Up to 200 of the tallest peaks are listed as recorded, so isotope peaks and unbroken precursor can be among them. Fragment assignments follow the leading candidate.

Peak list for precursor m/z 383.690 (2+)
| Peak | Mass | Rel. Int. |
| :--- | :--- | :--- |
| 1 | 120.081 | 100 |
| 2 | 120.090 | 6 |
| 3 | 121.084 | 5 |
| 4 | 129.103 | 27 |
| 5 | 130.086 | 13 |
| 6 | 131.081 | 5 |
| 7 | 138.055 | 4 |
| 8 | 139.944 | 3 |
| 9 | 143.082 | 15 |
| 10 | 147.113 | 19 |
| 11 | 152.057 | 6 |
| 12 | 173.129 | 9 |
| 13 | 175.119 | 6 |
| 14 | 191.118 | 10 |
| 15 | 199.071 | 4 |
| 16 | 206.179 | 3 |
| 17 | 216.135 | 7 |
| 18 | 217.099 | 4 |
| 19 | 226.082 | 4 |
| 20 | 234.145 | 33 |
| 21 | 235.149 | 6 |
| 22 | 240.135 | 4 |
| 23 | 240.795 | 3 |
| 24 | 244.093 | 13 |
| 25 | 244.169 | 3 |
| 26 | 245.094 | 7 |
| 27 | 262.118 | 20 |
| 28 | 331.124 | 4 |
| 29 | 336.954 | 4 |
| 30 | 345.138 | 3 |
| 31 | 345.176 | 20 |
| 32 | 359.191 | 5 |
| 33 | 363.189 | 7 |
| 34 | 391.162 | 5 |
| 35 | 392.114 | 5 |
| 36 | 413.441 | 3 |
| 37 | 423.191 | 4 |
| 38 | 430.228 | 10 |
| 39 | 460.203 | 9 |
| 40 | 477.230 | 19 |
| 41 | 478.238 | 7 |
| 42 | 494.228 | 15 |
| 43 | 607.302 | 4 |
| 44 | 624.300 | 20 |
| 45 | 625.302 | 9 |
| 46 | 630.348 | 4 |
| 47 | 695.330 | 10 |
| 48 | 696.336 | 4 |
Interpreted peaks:
y1 147.113
y2 234.145
y3 363.189
y4 477.230
y5 624.300
y6 695.330
b2 143.082
y1-H2O 129.103
y1-NH3 130.086
y2-H2O 216.135
y3-H2O 345.176
y4-NH3 460.203
int. NE-H2O 226.082
int. NE 244.093
int. FN 262.118
int. NES 331.124
int. FNE 391.162
imm(F) 120.081
imm(F) isotope 121.084
y2 isotope 235.149
y4 isotope 478.238
y5 isotope 625.302
y6 isotope 696.336
Top candidate: AAFNESK [0.99]
Modified residues: none
Chemical formula: C33H51N9O12
Matched intensity: 73%
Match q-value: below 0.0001
Neutral mass: 765.365 Da
Residues the ladder does not order: none

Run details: The study's record names Candida albicans and Proteus mirabilis HI4320. Conditions of this sample: strain: HI4320; medium: KBM cell culture medium; treatment: none (unconditioned medium); time: 5 h. Digestion was done with trypsin. Instrument = Q Exactive HF.